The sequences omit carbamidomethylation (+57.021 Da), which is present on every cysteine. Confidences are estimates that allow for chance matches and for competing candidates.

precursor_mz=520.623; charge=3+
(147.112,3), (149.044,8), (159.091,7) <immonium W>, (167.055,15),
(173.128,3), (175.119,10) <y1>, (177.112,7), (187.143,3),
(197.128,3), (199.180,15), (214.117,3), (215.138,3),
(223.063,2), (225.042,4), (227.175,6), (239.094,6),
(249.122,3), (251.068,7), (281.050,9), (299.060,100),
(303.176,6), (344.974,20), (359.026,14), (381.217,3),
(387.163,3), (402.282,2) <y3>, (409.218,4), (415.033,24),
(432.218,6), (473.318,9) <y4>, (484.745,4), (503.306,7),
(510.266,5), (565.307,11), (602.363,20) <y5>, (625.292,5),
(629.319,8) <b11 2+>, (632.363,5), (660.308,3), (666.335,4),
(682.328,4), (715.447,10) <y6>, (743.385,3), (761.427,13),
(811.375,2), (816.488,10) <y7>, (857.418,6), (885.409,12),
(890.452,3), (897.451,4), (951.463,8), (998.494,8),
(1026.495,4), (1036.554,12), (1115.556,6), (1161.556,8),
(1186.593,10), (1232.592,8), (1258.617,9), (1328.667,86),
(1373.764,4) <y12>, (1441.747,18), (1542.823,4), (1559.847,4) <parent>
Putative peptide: WDKNSLTLEAVKR
Match confidence: 0.90
Chemical formula: C69H114N20O21
Calculated monoisotopic mass: 1558.8467 Da
Matched intensity: 13%
Bonds covered: 8 of 12
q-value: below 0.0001
Protein: Phosphopentomutase (PGM2, Q96G03)
Measured neutral mass: 1558.847 Da

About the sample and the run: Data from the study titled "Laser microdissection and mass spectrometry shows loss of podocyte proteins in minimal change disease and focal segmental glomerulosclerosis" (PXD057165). In terms of species, the sample is from Homo sapiens. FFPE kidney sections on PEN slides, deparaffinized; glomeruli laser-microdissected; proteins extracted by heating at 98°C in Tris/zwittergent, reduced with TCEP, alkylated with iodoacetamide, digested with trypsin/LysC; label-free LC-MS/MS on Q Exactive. Recorded for this sample: material: kidney glomeruli (laser-microdissected, FFPE biopsy); clinical group: membranous nephropathy. Enzymatic digestion was performed using trypsin. MS instrument: Q Exactive.